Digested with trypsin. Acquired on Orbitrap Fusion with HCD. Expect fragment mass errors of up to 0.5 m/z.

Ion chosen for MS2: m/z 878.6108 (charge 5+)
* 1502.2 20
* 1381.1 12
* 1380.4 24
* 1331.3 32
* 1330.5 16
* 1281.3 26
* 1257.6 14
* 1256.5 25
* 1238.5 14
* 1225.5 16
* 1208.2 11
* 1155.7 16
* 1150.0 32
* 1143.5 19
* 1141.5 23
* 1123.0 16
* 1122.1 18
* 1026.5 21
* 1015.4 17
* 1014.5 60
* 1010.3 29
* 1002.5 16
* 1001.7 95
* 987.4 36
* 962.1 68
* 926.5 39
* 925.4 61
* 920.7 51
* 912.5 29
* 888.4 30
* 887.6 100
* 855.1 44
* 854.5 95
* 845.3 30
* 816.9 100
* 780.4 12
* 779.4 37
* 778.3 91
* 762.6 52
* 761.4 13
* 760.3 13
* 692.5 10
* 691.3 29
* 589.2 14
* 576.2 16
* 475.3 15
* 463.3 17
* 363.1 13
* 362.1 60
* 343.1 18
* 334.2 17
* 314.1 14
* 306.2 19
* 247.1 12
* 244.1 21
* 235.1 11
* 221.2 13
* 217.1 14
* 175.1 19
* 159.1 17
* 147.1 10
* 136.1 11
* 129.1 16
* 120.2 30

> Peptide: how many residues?
38 residues.

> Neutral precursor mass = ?
4388.018 Da, from (m/z − 1.00728) × 5.

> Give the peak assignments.
120.2 = immonium F, 129.1 = y1-18 or y2-18^2, 136.1 = immonium Y, 147.1 = y1, 159.1 = immonium W, 362.1 = y3, 363.1 = y3 iso1, 463.3 = y8^2, 475.3 = y4, 576.2 = y5, 589.2 = b5, 691.3 = y6, 692.5 = y6 iso1, 760.3 = y7-18, 762.6 = b20^3, 778.3 = y7, 779.4 = y7 iso1, 816.9 = b21^3, 854.5 = b22^3, 887.6 = b23^3, 912.5 = b16^2, 920.7 = b24^3, 925.4 = y8, 926.5 = y8 iso1, 962.1 = b17^2, 1001.7 = b26^3, 1010.3 = b18^2, 1026.5 = y9, 1122.1 = b29^3, 1141.5 = y10, 1155.7 = b30^3, 1225.5 = y21-17^2 or y21-18^2, 1238.5 = y11-18, 1256.5 = y11, 1257.6 = y11 iso1, 1281.3 = b22^2, 1330.5 = b23^2, 1380.4 = b24^2

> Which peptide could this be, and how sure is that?
ASEDWWEGRHNGIDGLVPHQYIVVQDMDDTFSDTLSQK
ID confidence: confident